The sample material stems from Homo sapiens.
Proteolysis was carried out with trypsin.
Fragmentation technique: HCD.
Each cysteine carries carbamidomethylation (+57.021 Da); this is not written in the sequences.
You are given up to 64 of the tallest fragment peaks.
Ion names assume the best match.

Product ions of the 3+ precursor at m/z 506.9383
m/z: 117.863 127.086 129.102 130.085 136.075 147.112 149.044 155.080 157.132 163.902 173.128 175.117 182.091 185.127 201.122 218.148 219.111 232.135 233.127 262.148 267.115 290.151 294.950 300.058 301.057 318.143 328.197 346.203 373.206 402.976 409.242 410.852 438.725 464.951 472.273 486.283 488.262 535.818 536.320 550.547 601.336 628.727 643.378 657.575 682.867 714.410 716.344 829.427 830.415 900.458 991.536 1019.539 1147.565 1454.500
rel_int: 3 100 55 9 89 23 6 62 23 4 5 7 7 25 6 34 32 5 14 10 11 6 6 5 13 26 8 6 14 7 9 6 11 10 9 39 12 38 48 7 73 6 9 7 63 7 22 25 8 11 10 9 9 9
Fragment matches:
147.112	y1
218.148	y2
346.203	y3
643.378	y6
714.410	y7
486.283	y9^2
535.818	y10^2
601.336	y11^2
682.867	y12^2
155.080	b2
318.143	b3
438.725	b8^2
129.102	y1-H2O
130.085	y1-NH3
201.122	y2-NH3
328.197	y3-H2O
127.086	a2
290.151	a3
488.262	internal-MVTR
136.075	imm. Y
536.320	y10^2+i
Peptide: GPYMVTRAPSIQAK
Assignment confidence: near certain
Chemical formula: C67H111N19O19S; Monoisotopic mass: 1517.8024 Da; Error: -6.2 ppm; Matched intensity: 67%; Protein: Protein FAM219B (FAM219B, Q5XKK7); Position in protein: 57-70; Protein's organism: Homo sapiens; Order not fixed by the main ion series: G1-P2, T6-R7, P9-I11